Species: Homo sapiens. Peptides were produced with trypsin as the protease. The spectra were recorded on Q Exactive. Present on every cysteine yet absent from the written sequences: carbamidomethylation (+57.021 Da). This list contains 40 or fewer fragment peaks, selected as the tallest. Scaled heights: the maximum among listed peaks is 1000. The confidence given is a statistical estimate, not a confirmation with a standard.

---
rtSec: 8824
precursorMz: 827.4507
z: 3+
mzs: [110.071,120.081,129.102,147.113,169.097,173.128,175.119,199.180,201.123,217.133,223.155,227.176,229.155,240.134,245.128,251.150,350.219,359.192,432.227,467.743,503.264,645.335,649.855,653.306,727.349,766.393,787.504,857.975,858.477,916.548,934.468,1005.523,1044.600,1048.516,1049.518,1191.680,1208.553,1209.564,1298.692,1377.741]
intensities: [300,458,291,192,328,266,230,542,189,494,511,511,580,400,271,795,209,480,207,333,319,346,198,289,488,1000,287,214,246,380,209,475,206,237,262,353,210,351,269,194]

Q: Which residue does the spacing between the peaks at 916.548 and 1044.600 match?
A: The observed gap, 128.052, agrees with the residue mass of glutamine (Q), 128.059.

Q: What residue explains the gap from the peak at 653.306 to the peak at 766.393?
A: gap=113.087; residue=leucine or isoleucine (L/I); residue mass=113.084

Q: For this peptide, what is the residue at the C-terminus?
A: Lysine, symbol K.

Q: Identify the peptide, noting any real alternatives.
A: HLVMGDIPAAVNAFQEAASLLGKK
Estimated confidence: secure, 99%

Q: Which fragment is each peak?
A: 110.071 = Imm-H, 120.081 = Imm-F, 129.102 = y1-18, 147.113 = y1, 169.097 = int. PA, 173.128 = int. SL-28, 199.180 = int. LL-28, 201.123 = int. SL, 223.155 = a2, 227.176 = int. LL, 240.134 = int. PAA, 251.150 = b2, 350.219 = b3, 432.227 = b8^2, 467.743 = b9^2, 503.264 = b10^2, 645.335 = b13^2, 653.306 = b6, 766.393 = b7, 787.504 = y8, 857.975 = y17^2, 858.477 = y17^2 13C, 916.548 = y9, 934.468 = b9, 1005.523 = b10, 1044.600 = y10, 1191.680 = y11

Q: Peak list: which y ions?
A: y1, y8, y9, y10, y11 and y17.

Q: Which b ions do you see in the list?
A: b2, b3, b6, b7, b8, b9, b10 and b13.

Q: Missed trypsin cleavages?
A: 1 missed: after K23.

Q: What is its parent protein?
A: Nuclear autoantigenic sperm protein (NASP, P49321), residues 53 to 76.